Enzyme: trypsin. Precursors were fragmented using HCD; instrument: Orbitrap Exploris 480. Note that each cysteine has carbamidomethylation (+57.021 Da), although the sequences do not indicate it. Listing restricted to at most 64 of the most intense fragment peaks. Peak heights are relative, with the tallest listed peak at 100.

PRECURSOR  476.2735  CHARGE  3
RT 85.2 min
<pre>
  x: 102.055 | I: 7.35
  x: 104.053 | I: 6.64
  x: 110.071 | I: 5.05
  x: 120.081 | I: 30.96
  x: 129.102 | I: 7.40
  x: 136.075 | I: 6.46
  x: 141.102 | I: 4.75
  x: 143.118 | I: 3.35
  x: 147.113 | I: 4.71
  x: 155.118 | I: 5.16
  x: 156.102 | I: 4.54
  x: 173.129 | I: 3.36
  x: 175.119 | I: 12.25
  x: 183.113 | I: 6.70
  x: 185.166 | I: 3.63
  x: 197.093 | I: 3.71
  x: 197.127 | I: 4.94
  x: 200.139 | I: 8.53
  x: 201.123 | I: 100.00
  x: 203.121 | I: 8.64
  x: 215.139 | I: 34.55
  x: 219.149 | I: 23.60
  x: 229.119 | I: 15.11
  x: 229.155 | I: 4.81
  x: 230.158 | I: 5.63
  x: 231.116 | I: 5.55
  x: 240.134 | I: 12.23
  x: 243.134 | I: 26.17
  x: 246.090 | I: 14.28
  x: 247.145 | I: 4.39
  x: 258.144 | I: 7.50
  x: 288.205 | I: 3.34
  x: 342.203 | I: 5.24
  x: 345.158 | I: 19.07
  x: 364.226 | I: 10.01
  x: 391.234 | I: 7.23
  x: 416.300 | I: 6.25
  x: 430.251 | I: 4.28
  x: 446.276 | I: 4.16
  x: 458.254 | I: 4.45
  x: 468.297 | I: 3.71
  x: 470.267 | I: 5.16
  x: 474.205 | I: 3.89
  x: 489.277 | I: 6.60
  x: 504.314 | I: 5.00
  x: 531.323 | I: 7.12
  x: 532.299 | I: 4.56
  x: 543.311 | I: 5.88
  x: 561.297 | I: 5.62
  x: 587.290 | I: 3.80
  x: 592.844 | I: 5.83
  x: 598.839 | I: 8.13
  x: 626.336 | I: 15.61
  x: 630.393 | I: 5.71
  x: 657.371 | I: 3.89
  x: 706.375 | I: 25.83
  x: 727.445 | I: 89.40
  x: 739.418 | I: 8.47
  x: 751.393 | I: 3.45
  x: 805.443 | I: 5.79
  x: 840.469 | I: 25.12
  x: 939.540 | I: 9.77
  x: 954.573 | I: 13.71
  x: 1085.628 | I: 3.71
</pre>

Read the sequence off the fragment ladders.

Precursor neutral mass is 1425.799 Da (m/z 476.2735, charge state 3+).

We read the y series from the C-terminus, starting from water plus a proton (19.018):
y1 175.119: +156.101 = R
y2 288.205: +113.086 = L/I
y3 416.300: +128.095 = K
y4 531.323: +115.023 = D
y5 630.393: +99.070 = V
y6 727.445: +97.052 = P
y8 954.573: +227.128 = a gap that could be A + R, or L/I + N, or Q + V
y9 1085.628: +131.055 = M
The last y ion falls 341.18 short of MH+, which corresponds to a gap, left open

b series, N-terminal residue first, counted from a proton (1.007):
b2 243.134: +242.127 = a gap that could be E + L/I, or K + N
b3 342.203: +99.069 = V
b5 587.290: +245.087 = a gap that could be M + N

The complement of y 954.573 lies 114.05 from b 587.290: N
The complement of y 727.445 lies 113.08 from b 587.290: L/I

So far the sequence reads <242.127>VMNLPVDKLR, with masses in place of the unread parts. L = Leu or Ile.

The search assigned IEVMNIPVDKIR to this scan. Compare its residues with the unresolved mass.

242.127 Da is IE, whose residues add up to 242.127.
The whole peptide comes to 1425.801 Da, against 1425.799 measured.

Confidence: 99%
Annotated peaks:
175.12,y1 +R
288.21,y2 +I
416.30,y3 +K
531.32,y4 +D
630.39,y5 +V
727.45,y6 +P
364.23,y6²⁺
954.57,y8 +NI
1085.63,y9 +M
543.31,y9²⁺
592.84,y10²⁺ +V
657.37,y11²⁺ +E
243.13,b2 +IE
342.20,b3 +V
587.29,b5 +MN
200.14,y3-NH3²⁺
561.30,b10-H2O²⁺
215.14,a2
470.27,precursor-H2O³⁺
345.16,internal VMN
474.21,internal EVMN
102.06,immonium E
104.05,immonium M
Probable co-eluting peptide: FVSDLPFK, 2+, precursor 476.76. Ions: y1 147.11, b2 247.15, y3 391.23, y4 504.31, y6 706.38, y7 805.44